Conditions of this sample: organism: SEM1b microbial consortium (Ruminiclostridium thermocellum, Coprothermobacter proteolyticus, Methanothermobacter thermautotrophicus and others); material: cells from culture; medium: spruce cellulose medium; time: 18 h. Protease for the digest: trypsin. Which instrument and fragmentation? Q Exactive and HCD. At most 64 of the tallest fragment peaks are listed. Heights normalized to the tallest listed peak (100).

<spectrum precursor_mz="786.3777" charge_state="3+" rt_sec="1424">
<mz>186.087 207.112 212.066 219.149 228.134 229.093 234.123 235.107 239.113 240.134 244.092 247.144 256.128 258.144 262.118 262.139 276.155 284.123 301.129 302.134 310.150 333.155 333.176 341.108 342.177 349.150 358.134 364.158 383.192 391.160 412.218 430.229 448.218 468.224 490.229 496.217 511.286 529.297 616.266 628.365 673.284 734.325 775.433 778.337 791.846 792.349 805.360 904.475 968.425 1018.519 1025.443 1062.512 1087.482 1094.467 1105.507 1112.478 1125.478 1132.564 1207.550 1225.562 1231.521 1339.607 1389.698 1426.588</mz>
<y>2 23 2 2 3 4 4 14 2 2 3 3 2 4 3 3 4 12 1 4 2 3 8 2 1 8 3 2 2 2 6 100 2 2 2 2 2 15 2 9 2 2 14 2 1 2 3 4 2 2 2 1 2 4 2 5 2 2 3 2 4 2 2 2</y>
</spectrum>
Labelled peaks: 276.155 = y2 +EK, 333.176 = y3 +G, 430.229 = y4 +P, 529.297 = y5 +V, 628.365 = y6 +V, 775.433 = y7 +F, 904.475 = y8 +E, 1018.519 = y9 +N, 1132.564 = y10 +N, 1389.698 = y13 +GSI, 235.107 = b2 +YA, 349.150 = b3 +N, 496.217 = b4 +F, 805.360 = b7 +ATH, 968.425 = b8 +Y, 1025.443 = b9 +G, 1112.478 = b10 +S, 1225.562 = b11 +I, 1339.607 = b12 +N, 791.846 = b14^2 +NE, 258.144 = y2-H2O, 412.218 = y4-H2O, 511.286 = y5-H2O, 1094.467 = b10-H2O, 1207.550 = b11-H2O, 207.112 = a2, 468.224 = a4, 186.087 = internal-AN, 219.149 = internal-FV-CO, 228.134 = internal-IN, 229.093 = internal-NN, 234.123 = internal-NF-CO, 239.113 = internal-TH, 244.092 = internal-NE, 247.144 = internal-FV, 262.118 = internal-NF, 284.123 = internal-PGE, 301.129 = internal-HY, 310.150 = internal-ATH, 333.155 = internal-ANF, 342.177 = internal-INN, 358.134 = internal-NNE, 383.192 = internal-VPGE, 391.160 = internal-NEF, 490.229 = internal-NEFV, 792.349 = b14^2 isotope
Proposed peptides:
1. YANFATHYGSINNEFVVPGEK, 0.99
PTMs: none
Chemical formula: C108H153N27O33
Calculated mass: 2356.1124 Da
Precursor mass error: -0.5 ppm
Cleavages seen: 16 of 20
Protein: Peptidase M16 domain protein (Cthe_0985, A3DE38)
Location: 38-58
Residues the ladder does not order: Y1-A2, A5-H7, E20-K21